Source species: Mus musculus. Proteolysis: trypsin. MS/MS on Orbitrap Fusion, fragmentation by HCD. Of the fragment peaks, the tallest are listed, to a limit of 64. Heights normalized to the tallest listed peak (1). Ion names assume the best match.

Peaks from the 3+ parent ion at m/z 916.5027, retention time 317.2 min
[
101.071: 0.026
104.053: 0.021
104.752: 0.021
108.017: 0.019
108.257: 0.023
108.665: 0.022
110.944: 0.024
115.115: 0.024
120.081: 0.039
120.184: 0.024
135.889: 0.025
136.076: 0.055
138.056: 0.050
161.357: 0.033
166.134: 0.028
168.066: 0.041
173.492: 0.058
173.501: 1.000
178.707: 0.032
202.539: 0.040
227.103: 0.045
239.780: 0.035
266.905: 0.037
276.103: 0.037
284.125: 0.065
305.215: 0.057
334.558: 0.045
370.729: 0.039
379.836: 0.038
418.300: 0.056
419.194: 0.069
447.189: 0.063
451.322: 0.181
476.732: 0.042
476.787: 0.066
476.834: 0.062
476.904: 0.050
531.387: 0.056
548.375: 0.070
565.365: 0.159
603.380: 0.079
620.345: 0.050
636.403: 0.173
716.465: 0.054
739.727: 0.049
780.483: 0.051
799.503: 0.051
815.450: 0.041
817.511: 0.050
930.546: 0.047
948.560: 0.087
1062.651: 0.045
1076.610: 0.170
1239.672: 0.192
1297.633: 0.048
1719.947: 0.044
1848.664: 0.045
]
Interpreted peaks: 1239.67 b8, 451.32 y1, 636.40 y3, 1076.61 b7, 565.37 y2, 948.56 b6, 603.38 b3, 284.13 internal PEG, 447.19 internal YPEG, 305.22 intact tag, 136.08 immonium Y, 716.47 b4, 799.50 b5-H2O, 817.51 b5, 930.55 b6-H2O, 1062.65 y7, 101.07 immonium Q, 104.05 immonium M
Suggested sequence: (tmtpro)-QLGLTMQYPEGYLEALANK(tmtpro)
How sure: firm
Close rivals: none close
Modified residues: a TMTpro tag on the N-terminus and a TMTpro tag on K19
Matched intensity: 38%
Protein match: E3 ubiquitin-protein ligase UHRF1 (Uhrf1, Q8VDF2)
Position in protein: 604-622
Precursor neutral mass: 2746.486 Da
Residues the ladder does not order: Q1-G3, P9-Y12, L13-L16